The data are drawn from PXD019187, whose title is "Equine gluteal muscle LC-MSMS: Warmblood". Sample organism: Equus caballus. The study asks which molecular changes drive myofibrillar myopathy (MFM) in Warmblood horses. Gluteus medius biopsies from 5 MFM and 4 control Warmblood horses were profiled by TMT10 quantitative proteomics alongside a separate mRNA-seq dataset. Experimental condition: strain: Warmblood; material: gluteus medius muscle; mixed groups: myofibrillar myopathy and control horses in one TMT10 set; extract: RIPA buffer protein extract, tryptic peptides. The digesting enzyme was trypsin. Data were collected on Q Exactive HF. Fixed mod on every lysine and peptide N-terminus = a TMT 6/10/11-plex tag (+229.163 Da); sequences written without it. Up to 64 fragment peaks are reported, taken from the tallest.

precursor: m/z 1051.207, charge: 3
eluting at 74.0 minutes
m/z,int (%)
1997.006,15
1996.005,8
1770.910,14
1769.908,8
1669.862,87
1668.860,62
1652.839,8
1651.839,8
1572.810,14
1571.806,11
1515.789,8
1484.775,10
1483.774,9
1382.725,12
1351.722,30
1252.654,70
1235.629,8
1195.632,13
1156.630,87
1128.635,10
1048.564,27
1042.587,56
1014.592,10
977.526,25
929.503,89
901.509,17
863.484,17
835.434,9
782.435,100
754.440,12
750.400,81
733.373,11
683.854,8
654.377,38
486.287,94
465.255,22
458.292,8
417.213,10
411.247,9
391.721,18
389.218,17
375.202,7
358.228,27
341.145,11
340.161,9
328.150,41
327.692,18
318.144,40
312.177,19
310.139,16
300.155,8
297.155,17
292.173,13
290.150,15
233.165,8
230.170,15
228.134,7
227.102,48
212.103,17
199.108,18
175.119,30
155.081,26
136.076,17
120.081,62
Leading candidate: QQPAQFINPETPGYVGFANLPNQVHR
Conf.: high, 99%
Modified residues: only the fixed ones
Bonds covered: 20 of 25
Taxon: Equus caballus
Residues whose order the peaks leave open: P3-A4, P9-E10, G13-Y14, P21-Q23
Peak assignments: 175.119 = y1+ | 312.177 = y2+ | 411.247 = y3+ | 750.400 = y6+ | 863.484 = y7+ | 977.526 = y8+ | 1048.564 = y9+ | 1195.632 = y10+ | 1252.654 = y11+ | 1351.722 = y12+ | 1571.806 = y14+ | 1668.860 = y15+ | 1769.908 = y16+ | 1996.005 = y18+ | 358.228 = b1+ | 486.287 = b2+ | 654.377 = b4+ | 782.435 = b5+ | 929.503 = b6+ | 1042.587 = b7+ | 1156.630 = b8+ | 1382.725 = b10+ | 1483.774 = b11+ | 733.373 = y6-NH3+ | 1235.629 = y11-NH3+ | 1651.839 = y15-NH3+ | 458.292 = a2+ | 754.440 = a5+ | 901.509 = a6+ | 1014.592 = a7+ | 1128.635 = a8+ | 155.081 = int. PG | 199.108 = int. TP | 212.103 = int. NP | 227.102 = int. PE | 228.134 = int. IN | 297.155 = int. QPA | 310.139 = int. PET-H2O | 318.144 = int. PGY | 328.150 = int. PET | 340.161 = int. PNQ | 341.145 = int. NPE | 375.202 = int. FIN | 389.218 = int. QFI | 417.213 = int. PGYV | 120.081 = F immonium | 136.076 = Y immonium | 230.170 = whole tag | 1484.775 = b11+ isotope | 1572.810 = y14+ isotope | 1652.839 = y15-NH3+ isotope | 1669.862 = y15+ isotope | 1770.910 = y16+ isotope | 1997.006 = y18+ isotope